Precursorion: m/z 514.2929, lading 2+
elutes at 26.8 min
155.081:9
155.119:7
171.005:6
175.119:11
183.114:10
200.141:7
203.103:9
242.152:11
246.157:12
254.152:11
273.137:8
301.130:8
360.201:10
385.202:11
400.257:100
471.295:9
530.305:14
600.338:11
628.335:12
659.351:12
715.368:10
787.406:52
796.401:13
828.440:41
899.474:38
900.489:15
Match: KALDEAPGVK
Conf.: 99%
Elemental formula: C45H78N12O15
Mass error: +0.3 ppm
Bond coverage: 5 of 9
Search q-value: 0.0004
Source protein: aspartate-semialdehyde dehydrogenase (ASDH, B8BYC9)
Residues: 266-275
Stretches of unproven order: K1-A2, P7-K10
Peaks accounted for:
ion	m/z
internal PG	155.081
b2-NH3	183.114
b2	200.141
internal PGV	254.152
y4	400.257
y5	471.295
y6	600.338
b6	628.335
y7	715.368
y8	828.440

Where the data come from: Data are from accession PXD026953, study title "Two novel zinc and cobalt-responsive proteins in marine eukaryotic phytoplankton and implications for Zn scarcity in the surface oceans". Protein digestion was performed with trypsin. What were the spectra measured on? Q Exactive.